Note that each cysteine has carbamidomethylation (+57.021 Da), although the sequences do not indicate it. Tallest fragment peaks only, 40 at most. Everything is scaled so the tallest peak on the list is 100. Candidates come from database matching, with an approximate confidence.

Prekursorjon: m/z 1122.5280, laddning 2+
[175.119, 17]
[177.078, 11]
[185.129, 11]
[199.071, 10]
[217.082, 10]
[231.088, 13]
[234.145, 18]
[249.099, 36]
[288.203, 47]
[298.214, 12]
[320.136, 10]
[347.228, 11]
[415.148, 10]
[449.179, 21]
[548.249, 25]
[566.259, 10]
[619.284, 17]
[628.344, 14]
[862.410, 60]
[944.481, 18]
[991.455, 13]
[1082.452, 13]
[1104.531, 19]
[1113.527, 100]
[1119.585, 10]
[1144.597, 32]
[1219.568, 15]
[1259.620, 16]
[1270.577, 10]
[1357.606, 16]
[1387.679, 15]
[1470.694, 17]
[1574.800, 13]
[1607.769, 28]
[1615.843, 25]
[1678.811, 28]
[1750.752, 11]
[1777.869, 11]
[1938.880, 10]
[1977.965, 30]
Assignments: y1 +R = 175.119, y2 +L = 288.203, y8 = 944.481, y10 +SI = 1144.597, y11 +D = 1259.620, y12 +Q = 1387.679, y14 +GY = 1607.769, y15 +A = 1678.811, y16 +V = 1777.869, y18 +AE = 1977.965, b5 = 566.259, b13 = 1357.606, b2-H2O = 249.099, b3-H2O = 320.136, b4-H2O = 449.179, b5-H2O = 548.249, b6-H2O = 619.284, b10-H2O = 1082.452, p-H2O^2+ = 1113.527
Best match: (ac)-HSAEVAGYQDSIGQLENDLR
Certainty: very likely
Alternative assignments: none close
Mods: acetylation on the N-terminus
Molecular formula: C94H146N28O36
Bonds covered: 11 of 19
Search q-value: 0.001
Protein's organism: Homo sapiens
Order taken from the database: H1-S2, A3-E4, G7-Y8, S11-I12, Q14-D18

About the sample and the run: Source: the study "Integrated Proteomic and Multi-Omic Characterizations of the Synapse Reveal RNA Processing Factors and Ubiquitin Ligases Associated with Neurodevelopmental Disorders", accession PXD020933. Species listed for the study: Homo sapiens and Mus musculus. Sample details: strain: hiPSC-derived induced neurons; material: induced neurons; time: 3 weeks; extract: postsynaptic density fraction. The peptides come from proteins digested with trypsin. Spectra were acquired by HCD fragmentation; the instrument was Q Exactive.